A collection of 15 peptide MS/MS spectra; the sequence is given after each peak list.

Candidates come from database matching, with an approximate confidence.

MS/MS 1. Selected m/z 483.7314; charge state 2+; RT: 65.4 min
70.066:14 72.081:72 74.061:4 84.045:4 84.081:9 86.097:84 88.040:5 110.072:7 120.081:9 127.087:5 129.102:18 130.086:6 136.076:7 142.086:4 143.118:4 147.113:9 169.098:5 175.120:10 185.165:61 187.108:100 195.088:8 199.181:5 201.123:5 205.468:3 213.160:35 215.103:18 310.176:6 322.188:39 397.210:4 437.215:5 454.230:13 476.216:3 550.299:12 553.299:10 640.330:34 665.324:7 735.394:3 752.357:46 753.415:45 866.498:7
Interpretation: DVSDLDFR
Est. probability: 99%
Labelled peaks: imm V (72.081), imm L/I (86.097), a1 (88.040), imm F (120.081), y1 (175.120), a2 (187.108), b2 (215.103), y2 (322.188), y3 (437.215), y4 (550.299), y5 (665.324), y6 (752.357)

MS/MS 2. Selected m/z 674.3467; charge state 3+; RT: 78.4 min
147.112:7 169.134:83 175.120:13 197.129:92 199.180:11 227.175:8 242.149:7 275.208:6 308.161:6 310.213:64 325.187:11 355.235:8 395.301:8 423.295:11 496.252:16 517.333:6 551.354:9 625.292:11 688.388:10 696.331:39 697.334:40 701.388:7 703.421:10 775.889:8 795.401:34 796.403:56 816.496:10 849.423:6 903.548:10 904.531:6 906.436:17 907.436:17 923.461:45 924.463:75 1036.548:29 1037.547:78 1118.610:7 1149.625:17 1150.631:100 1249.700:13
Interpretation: NPLFC[Propionamide]GAENTSLWELKK
Est. probability: 90%
Labelled peaks: y1 (147.112), y2 (275.208), b3-NH3 (308.161), b3 (325.187), y4 (517.333), y6 (816.496), y9 (1118.610)

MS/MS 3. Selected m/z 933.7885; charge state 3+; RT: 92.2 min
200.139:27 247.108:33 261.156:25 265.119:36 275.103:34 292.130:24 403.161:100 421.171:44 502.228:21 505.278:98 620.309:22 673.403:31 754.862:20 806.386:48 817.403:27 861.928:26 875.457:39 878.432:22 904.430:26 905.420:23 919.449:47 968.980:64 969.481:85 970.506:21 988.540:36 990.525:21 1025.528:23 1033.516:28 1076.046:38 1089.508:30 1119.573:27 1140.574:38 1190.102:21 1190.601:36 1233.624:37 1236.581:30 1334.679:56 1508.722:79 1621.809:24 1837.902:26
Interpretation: EYQVETIVDTLC[Propionamide]TNMLSDKEQLR
Est. probability: 99%
Labelled peaks: a2 (265.119), b2-H2O (275.103), internal YQ (292.130), b3-H2O (403.161), b3 (421.171), b4-H2O (502.228), y5 (673.403), y12++ (754.862), y14++ (861.928), y7 (875.457), y15++ (919.449), y16++ (968.980), y16++ isotope (969.481), y8 (988.540), y17++ (1025.528), y18++ (1076.046), y9 (1119.573), y19++ (1140.574), y20++ (1190.102), y20++ isotope (1190.601), y10 (1233.624), y11 (1334.679), y12 (1508.722), y13 (1621.809), y15 (1837.902)

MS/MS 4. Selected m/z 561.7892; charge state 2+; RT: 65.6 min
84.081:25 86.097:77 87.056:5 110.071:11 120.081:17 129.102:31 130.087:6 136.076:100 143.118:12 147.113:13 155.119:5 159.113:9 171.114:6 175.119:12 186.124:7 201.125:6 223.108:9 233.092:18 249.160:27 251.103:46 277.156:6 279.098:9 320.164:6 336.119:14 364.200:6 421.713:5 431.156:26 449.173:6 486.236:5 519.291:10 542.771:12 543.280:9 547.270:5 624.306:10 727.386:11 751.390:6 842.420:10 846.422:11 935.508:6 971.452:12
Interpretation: YLDNDELLK
Est. probability: 90%
Labelled peaks: imm K-NH3 (84.081), imm L/I (86.097), imm N (87.056), y1-H2O (129.102), y1-NH3 (130.087), imm Y (136.076), y1 (147.113), a2 (249.160), b2 (277.156), y7 (846.422)

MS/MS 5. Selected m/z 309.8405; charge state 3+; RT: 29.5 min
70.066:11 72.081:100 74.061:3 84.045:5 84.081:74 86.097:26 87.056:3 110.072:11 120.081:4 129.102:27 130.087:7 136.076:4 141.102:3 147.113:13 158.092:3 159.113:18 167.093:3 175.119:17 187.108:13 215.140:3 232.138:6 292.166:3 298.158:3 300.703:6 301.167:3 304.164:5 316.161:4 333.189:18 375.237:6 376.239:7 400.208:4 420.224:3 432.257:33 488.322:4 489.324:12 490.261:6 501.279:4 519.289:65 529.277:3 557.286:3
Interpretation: KLEHSWK
Est. probability: 99%
Labelled peaks: y1++ (74.061), imm E-H2O (84.045), imm K-NH3 (84.081), imm L/I (86.097), imm H (110.072), y1-H2O (129.102), y1-NH3 (130.087), y1 (147.113), p-NH3+++ (304.164), y2-NH3 (316.161), y2 (333.189), y6++ (400.208), y3 (420.224), y4 (557.286)

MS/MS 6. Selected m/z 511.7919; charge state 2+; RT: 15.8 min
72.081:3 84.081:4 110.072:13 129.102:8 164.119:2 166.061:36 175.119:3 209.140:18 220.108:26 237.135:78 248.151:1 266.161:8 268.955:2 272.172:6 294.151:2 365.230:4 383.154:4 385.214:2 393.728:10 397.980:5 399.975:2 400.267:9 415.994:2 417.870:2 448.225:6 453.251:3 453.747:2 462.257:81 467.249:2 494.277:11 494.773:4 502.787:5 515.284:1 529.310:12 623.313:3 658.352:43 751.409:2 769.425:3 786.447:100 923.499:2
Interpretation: VHKEEKPR
Est. probability: 99%
Labelled peaks: imm V (72.081), imm K-NH3 (84.081), imm H (110.072), y1 (175.119), a2 (209.140), b2 (237.135), internal HK (266.161), y2 (272.172), b3 (365.230), y6-NH3++ (385.214), y6++ (393.728), y3 (400.267), y7-H2O++ (453.251), y7-NH3++ (453.747), y7++ (462.257), b4 (494.277), p-H2O++ (502.787), internal KEEK (515.284), y4 (529.310), b5 (623.313), y5 (658.352), b6 (751.409), y6-NH3 (769.425), y6 (786.447), y7 (923.499)

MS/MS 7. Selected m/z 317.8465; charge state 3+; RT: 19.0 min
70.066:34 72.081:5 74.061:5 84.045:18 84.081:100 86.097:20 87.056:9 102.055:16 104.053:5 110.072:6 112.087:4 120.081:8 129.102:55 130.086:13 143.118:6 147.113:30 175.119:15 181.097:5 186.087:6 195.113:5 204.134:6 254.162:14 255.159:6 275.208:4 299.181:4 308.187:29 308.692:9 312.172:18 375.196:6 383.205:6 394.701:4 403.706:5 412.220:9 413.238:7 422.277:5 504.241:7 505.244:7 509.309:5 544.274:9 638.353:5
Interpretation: KGQASLYGK
Est. probability: 95%
Labelled peaks: y1++ (74.061), imm Q-NH3 (84.045), imm K-NH3 (84.081), imm L/I (86.097), y1-H2O (129.102), y1-NH3 (130.086), y1 (147.113), y2 (204.134), p-NH3+++ (312.172), y7-NH3++ (375.196), b8-NH3++ (394.701), y8-NH3++ (403.706), y8++ (412.220), y6 (638.353)

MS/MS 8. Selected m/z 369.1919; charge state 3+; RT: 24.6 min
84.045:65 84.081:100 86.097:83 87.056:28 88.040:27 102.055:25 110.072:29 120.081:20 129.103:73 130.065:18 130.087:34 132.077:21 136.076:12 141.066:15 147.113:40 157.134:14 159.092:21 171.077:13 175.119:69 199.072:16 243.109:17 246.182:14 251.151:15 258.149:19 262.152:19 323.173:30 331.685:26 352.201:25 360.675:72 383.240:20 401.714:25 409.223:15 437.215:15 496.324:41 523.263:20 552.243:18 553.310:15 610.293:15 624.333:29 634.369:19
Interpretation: TRKEEWEK
Est. probability: 90%
Labelled peaks: imm E-H2O (84.045), imm K-NH3 (84.081), imm E (102.055), y1-H2O (129.103), y2-NH3++ (130.065), y1-NH3 (130.087), y1 (147.113), imm W (159.092), b4++ (258.149)

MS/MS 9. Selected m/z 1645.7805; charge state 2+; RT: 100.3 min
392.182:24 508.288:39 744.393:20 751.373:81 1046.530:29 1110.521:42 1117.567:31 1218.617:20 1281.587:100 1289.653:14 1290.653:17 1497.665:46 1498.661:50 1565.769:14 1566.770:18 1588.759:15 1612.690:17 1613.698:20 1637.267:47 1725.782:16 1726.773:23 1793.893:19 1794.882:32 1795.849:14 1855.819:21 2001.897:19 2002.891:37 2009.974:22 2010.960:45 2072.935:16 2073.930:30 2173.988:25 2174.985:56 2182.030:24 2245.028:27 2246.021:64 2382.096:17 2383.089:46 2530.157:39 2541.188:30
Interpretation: DLYLASVFHATAFELDTDGNPFDQDIYGR
Est. probability: 90%
Labelled peaks: b3 (392.182), y4 (508.288), b7-H2O (744.393), y6 (751.373), b9 (1046.530), y9 (1110.521), b10 (1117.567), b11 (1218.617), y11 (1281.587), b12 (1289.653), b12 isotope (1290.653), y13 (1497.665), y13 isotope (1498.661), b14 (1565.769), b14 isotope (1566.770), y14 (1612.690), y14 isotope (1613.698), p-NH3++ (1637.267), y15 (1725.782), y15 isotope (1726.773), b16 (1793.893), b16 isotope (1794.882), y17 (2001.897), y17 isotope (2002.891), b18 (2009.974), y18 (2072.935), y18 isotope (2073.930), y19 (2173.988), y19 isotope (2174.985), y20 (2245.028), y20 isotope (2246.021), y21 (2382.096), y21 isotope (2383.089)

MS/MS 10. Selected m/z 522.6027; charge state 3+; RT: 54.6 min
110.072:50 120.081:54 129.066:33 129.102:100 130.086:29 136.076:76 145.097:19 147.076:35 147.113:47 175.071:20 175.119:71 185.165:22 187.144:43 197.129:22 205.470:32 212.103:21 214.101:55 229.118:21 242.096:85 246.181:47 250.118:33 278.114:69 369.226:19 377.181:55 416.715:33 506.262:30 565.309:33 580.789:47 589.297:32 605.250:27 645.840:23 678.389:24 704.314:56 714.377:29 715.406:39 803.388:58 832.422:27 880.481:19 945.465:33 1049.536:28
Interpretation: SSTIQDQQLFDRK
Est. probability: 99%
Labelled peaks: imm F (120.081), y1-H2O (129.102), y1-NH3 (130.086), a2 (147.076), y1 (147.113), b2 (175.071), y4 (565.309), y9-NH3++ (580.789), y9++ (589.297), y10++ (645.840), y5 (678.389), y8 (1049.536)

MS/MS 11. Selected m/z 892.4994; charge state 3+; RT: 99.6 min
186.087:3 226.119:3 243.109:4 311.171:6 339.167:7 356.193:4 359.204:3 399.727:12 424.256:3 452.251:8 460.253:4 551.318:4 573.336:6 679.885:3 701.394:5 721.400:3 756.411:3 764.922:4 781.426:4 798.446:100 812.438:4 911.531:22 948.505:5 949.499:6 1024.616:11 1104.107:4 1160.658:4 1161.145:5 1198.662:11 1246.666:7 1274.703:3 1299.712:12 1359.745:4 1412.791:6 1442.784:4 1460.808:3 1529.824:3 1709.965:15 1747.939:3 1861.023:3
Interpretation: QGGLLVNFHPSILTC[Propionamide]LLPQLTSPR
Est. probability: 99%
Labelled peaks: b2 (186.087), internal PQ (226.119), b3 (243.109), b4-NH3 (339.167), b4 (356.193), y3 (359.204), y7++ (399.727), b5-NH3 (452.251), y4 (460.253), b6-NH3 (551.318), y5 (573.336), b13-H2O++ (679.885), y6 (701.394), y7-NH3 (781.426), y7 (798.446), b8-NH3 (812.438), y8 (911.531), b9-H2O (948.505), b9-NH3 (949.499), y9 (1024.616), y19++ (1104.107), y20++ (1160.658), y10 (1198.662), b12-NH3 (1246.666), y11 (1299.712), b13-NH3 (1359.745), y12 (1412.791), y15 (1709.965), b17-NH3 (1861.023)

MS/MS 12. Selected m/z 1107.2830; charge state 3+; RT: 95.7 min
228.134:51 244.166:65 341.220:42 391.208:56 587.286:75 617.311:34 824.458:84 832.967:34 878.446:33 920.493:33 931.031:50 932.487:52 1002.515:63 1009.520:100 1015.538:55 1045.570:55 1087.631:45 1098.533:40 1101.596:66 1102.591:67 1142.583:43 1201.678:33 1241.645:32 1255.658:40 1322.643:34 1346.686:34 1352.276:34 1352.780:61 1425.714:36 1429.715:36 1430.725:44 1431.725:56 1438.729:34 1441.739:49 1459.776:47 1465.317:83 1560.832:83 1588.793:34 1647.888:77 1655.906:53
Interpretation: YARPEWMIVTVLPVPPLSVRPAVVMQGSAR
Est. probability: 90%
Labelled peaks: b3 (391.208), b5 (617.311), y16-NH3++ (824.458), y16++ (832.967), y18++ (931.031), y10 (1015.538), y21++ (1087.631), p-NH3+++ (1101.596), b21++ (1201.678), b11 (1346.686), y25++ (1352.276), y25++ isotope (1352.780), b12 (1459.776), y27++ (1465.317), y16-NH3 (1647.888), b14 (1655.906)

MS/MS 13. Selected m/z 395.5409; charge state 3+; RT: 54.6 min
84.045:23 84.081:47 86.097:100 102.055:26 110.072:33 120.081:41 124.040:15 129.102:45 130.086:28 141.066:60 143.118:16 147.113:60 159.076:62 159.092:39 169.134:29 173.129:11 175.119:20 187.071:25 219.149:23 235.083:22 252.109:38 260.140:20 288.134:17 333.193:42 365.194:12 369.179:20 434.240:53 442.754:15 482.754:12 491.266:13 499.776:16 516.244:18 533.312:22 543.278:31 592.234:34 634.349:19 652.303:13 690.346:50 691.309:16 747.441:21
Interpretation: GENHLTVTWK
Est. probability: 99%
Labelled peaks: imm E-H2O (84.045), imm K-NH3 (84.081), imm L/I (86.097), imm E (102.055), imm H (110.072), y1-H2O (129.102), y1-NH3 (130.086), y1 (147.113), a2 (159.076), imm W (159.092), b2 (187.071), internal NH (252.109), internal TW-CO (260.140), internal TW (288.134), y2 (333.193), internal NHL (365.194), y3 (434.240), y7++ (442.754), y8-NH3++ (491.266), y8++ (499.776), y4 (533.312), b6 (652.303), y6 (747.441)

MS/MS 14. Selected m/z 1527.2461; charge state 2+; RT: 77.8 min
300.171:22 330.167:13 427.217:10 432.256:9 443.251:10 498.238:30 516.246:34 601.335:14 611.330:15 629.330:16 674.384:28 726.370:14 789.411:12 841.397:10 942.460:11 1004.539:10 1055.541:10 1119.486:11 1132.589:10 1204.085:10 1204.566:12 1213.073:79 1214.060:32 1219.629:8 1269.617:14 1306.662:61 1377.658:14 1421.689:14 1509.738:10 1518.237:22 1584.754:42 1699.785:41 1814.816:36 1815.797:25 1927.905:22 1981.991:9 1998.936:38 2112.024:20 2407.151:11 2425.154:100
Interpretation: LWSEIPSEIAIDDYDSSGASKDEIKER
Est. probability: 99%
Labelled peaks: b2 (300.171), internal SEI (330.167), internal SEIP (427.217), y3 (432.256), b4-H2O (498.238), b4 (516.246), a5 (601.335), b5 (629.330), y5 (674.384), y6 (789.411), y15-H2O++ (841.397), b8 (942.460), y8 (1004.539), b9 (1055.541), y10 (1132.589), y22-NH3++ (1204.566), y22++ (1213.073), y11 (1219.629), y23++ (1269.617), y12 (1306.662), y25++ (1377.658), y13 (1421.689), p-H2O++ (1518.237), y14 (1584.754), y15 (1699.785), y16 (1814.816), y17 (1927.905), y18 (1998.936), y19 (2112.024), y22-H2O (2407.151), y22 (2425.154)

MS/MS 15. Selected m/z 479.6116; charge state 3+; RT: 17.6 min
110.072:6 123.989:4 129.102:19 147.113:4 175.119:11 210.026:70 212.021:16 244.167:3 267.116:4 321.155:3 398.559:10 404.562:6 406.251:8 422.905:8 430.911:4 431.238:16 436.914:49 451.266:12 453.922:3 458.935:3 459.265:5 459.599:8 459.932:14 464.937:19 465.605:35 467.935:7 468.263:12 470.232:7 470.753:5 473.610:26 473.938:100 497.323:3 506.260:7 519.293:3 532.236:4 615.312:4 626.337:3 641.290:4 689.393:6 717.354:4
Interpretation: RSRPETGRPRPK
Est. probability: 90%
Labelled peaks: y1-H2O (129.102), y1 (147.113), y2 (244.167), y7++ (406.251), b8++ (470.753), p-H2O+++ (473.610), p-NH3+++ (473.938), y4 (497.323), b9++ (519.293), b5 (626.337)

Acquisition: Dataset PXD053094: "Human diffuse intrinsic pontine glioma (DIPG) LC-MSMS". The sample is from Homo sapiens. Whole-cell lysates of DIPG cells immunoprecipitated with anti-Flag affinity gel, eluates run on SDS-PAGE, Coomassie-stained bands excised, in-gel digested and analysed by LC-MS/MS on a Q Exactive HF; database search against human UniProt at 1% FDR. Sample conditions: material: anti-Flag immunoprecipitate from whole-cell lysate; extract: Flag affinity pull-down, SDS-PAGE gel bands. Digestion protease: trypsin. The spectra come from Q Exactive HF, and fragmentation was by HCD.